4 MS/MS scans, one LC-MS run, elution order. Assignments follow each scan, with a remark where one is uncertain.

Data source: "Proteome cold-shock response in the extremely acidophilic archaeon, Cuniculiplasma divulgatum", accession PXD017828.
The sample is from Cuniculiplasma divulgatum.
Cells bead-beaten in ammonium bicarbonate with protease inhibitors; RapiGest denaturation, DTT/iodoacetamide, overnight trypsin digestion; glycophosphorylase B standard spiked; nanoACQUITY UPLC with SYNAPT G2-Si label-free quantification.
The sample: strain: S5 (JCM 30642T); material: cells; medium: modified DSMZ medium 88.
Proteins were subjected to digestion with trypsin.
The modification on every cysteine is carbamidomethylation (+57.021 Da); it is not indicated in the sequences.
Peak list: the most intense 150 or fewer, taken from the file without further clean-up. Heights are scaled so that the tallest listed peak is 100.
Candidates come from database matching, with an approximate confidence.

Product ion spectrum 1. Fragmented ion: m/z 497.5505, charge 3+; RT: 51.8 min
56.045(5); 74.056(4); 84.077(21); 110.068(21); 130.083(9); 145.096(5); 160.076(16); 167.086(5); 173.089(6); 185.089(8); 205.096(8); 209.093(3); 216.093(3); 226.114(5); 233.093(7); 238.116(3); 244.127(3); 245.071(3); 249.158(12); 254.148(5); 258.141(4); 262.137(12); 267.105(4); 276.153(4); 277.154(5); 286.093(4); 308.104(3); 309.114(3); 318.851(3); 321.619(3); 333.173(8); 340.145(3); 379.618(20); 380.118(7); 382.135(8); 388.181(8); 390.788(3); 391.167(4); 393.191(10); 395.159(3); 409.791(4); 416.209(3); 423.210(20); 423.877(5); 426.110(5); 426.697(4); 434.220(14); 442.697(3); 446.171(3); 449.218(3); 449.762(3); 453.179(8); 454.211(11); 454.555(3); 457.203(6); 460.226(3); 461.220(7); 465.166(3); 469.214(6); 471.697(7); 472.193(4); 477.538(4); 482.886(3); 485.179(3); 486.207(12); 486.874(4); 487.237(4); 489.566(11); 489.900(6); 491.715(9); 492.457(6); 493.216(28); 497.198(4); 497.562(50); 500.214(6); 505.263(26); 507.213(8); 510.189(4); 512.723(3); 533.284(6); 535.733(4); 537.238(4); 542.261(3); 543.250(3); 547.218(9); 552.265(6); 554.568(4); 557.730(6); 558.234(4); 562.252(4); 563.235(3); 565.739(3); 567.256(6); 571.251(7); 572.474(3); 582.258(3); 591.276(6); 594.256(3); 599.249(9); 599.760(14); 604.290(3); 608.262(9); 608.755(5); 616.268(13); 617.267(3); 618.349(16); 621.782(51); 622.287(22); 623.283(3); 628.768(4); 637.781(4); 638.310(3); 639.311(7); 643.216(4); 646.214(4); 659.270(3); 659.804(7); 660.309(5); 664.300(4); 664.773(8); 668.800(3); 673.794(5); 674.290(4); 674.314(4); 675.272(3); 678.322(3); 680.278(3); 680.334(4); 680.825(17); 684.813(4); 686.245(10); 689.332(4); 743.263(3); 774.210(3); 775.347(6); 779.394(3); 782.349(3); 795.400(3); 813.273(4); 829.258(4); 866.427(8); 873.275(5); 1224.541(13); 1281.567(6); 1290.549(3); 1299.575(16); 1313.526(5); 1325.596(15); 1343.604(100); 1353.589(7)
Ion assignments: no ion series assigned
Assignment: unassigned

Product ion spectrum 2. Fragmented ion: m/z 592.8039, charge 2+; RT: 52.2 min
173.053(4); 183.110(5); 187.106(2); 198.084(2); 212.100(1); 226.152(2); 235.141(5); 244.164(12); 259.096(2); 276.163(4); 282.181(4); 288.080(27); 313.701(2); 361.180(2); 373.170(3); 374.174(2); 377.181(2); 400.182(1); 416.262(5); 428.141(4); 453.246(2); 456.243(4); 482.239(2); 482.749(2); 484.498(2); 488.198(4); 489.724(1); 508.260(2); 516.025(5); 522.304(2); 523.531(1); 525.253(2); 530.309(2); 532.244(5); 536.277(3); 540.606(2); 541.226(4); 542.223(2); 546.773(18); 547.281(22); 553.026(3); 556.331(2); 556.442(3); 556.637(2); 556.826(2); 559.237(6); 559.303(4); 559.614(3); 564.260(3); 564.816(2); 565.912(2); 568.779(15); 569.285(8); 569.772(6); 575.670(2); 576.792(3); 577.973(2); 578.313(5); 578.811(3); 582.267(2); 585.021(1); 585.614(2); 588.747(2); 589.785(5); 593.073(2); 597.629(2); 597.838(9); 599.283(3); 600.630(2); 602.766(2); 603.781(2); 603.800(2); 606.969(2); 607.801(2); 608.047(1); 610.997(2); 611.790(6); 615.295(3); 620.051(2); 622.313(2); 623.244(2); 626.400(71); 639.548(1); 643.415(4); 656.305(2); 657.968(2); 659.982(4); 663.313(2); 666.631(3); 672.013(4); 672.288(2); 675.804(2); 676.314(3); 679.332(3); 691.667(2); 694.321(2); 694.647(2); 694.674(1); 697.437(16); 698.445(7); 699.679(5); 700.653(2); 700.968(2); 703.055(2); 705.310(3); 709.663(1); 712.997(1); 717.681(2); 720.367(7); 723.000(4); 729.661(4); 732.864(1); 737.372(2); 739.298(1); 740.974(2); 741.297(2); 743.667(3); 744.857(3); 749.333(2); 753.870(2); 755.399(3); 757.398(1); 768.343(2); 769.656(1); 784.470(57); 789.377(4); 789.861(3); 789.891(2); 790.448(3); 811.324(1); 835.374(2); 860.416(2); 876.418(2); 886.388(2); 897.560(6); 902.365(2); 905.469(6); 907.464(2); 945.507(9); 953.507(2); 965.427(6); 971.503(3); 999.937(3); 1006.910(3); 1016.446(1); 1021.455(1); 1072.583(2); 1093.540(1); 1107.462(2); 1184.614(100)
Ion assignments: no ion series assigned
Assignment: no confident match

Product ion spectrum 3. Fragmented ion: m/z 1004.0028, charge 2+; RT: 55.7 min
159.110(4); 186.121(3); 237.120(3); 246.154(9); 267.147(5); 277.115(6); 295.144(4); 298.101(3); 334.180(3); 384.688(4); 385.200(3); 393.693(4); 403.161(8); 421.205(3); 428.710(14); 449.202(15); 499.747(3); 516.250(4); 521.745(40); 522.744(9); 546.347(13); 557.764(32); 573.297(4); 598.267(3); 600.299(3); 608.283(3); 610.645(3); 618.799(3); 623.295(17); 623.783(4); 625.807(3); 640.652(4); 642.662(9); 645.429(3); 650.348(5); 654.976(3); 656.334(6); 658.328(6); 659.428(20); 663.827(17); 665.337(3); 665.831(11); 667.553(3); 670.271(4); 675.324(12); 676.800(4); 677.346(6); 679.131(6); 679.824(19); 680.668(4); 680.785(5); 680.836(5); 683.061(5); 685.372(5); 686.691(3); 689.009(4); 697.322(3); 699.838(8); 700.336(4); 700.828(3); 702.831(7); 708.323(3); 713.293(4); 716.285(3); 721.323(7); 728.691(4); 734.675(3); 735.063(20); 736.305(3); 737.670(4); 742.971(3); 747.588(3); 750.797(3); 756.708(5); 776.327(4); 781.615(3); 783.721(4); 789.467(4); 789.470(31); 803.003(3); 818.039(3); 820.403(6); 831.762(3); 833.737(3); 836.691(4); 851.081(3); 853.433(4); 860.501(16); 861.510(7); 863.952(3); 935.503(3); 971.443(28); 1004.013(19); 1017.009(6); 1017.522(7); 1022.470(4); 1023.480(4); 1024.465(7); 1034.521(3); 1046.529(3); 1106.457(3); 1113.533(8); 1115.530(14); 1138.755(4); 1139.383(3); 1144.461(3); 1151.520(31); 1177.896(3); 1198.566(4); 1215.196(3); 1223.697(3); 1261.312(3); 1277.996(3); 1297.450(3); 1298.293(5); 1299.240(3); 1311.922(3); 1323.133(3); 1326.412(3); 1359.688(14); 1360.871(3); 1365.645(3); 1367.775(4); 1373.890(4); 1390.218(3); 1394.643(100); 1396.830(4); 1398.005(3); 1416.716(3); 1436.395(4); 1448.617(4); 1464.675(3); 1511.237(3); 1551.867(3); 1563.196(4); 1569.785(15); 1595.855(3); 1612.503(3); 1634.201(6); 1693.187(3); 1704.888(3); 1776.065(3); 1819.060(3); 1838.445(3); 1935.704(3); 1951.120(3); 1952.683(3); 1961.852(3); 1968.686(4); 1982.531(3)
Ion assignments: no ion series assigned
Assignment: unknown

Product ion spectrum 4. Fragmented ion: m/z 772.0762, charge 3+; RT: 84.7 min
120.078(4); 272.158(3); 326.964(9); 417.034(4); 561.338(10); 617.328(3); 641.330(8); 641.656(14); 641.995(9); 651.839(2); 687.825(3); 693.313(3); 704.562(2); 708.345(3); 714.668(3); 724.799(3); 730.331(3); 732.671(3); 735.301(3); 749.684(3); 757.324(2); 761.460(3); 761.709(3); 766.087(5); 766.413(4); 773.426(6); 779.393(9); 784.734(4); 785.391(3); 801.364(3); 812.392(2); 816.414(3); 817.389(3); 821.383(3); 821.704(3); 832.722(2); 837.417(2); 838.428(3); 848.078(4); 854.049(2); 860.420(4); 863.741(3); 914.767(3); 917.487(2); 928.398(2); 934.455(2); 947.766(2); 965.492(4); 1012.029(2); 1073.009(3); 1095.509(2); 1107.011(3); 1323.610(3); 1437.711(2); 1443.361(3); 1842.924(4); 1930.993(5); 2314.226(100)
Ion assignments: 917.487 y7; 1842.924 y16; 965.492 y17^2+ +S; 272.158 b3 +IGT; 766.087 precursor-H2O^3+; 2314.226 precursor; 120.078 imm. F
Assignment: IGTLSGIVNDAGIWHLFPFEK (prob. 60%)